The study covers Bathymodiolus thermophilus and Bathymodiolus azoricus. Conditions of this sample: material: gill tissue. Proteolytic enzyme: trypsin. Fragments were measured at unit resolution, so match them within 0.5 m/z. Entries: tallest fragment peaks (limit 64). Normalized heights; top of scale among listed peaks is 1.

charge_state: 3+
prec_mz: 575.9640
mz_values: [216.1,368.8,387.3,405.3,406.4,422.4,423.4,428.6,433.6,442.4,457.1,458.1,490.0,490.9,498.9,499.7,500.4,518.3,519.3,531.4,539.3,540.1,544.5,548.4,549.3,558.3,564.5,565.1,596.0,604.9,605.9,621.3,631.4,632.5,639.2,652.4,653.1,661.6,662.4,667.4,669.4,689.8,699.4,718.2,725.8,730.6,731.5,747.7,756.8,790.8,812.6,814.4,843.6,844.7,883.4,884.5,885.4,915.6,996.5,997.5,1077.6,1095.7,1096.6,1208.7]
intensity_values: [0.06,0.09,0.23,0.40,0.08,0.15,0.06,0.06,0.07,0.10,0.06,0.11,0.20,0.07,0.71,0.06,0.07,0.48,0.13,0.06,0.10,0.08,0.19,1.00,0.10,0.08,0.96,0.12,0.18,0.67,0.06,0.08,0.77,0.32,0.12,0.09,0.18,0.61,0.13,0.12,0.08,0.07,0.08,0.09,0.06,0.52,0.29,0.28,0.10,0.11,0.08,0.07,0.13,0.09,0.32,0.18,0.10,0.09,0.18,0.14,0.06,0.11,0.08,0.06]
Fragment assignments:
368.8 b6 2+
387.3 y3-H2O
405.3 y3
406.4 y3 13C
422.4 y7 2+
442.4 b7 2+
490.0 b8-H2O 2+
498.9 b8 2+
500.4 y4-H2O
518.3 y4
519.3 y4 13C
544.5 y9 2+
548.4 b9 2+
596.0 b10-H2O 2+
604.9 b10 2+
621.3 b5-H2O
631.4 y5
632.5 y5 13C
639.2 b5
652.4 b11-H2O 2+
661.6 b11 2+
667.4 y11 2+
718.2 y12 2+
725.8 b12 2+
730.6 y6
731.5 y6 13C
790.8 b13 2+ or y13-H2O 2+
843.6 y7
883.4 b7
884.5 b7 13C
996.5 b8
997.5 b8 13C
1077.6 b9-H2O
1095.7 b9
1096.6 b9 13C
1208.7 b10
Sequence: QYTDMPFLVILEEK (secure)
PTMs: none
Elemental formula: C80H124N16O24S
Calculated mass: 1724.8695 Da
Observed mass: 1724.870 Da
Residues whose order the peaks leave open: Q1-Y2, D4-M5, E13-K14